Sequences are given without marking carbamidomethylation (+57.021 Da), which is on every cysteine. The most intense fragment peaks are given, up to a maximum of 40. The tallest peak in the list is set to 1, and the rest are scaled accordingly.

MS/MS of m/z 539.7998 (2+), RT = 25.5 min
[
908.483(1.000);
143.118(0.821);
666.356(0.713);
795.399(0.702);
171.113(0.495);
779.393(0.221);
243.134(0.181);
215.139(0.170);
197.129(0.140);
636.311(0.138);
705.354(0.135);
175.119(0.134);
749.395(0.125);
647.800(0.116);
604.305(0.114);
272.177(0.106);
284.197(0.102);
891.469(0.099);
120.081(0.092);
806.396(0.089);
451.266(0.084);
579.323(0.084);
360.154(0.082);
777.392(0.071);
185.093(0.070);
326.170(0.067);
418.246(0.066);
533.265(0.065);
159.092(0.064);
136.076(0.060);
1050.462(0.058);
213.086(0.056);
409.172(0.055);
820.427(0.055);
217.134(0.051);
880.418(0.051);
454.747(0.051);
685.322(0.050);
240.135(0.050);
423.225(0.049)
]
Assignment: AVLESQYLR
ID confidence: 99%
Could also be: none
Mods: none; Monoisotopic mass: 1077.5819 Da; Measured neutral mass: 1077.585 Da; Residues whose order the peaks leave open: A1-V2, Y7-L8
Identified fragments:
| m/z | ion |
|---|---|
| 175.119 | y1 |
| 451.266 | y3 |
| 579.323 | y4 |
| 666.356 | y5 |
| 795.399 | y6 |
| 908.483 | y7 |
| 454.747 | y7(2+) |
| 171.113 | b2 |
| 284.197 | b3 |
| 777.392 | y6-H2O |
| 143.118 | a2 |
| 215.139 | internal LE-CO |
| 243.134 | internal LE |
| 136.076 | Y immonium |

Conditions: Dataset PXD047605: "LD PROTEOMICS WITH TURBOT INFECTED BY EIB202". Sample source (organism): Scophthalmus maximus. Sample details: material: liver lipid droplets; time: 48 hours post-injection; treatment: PBS injection (control). The peptides come from proteins digested with trypsin. Fragment spectra were generated by HCD and measured on Q Exactive HF.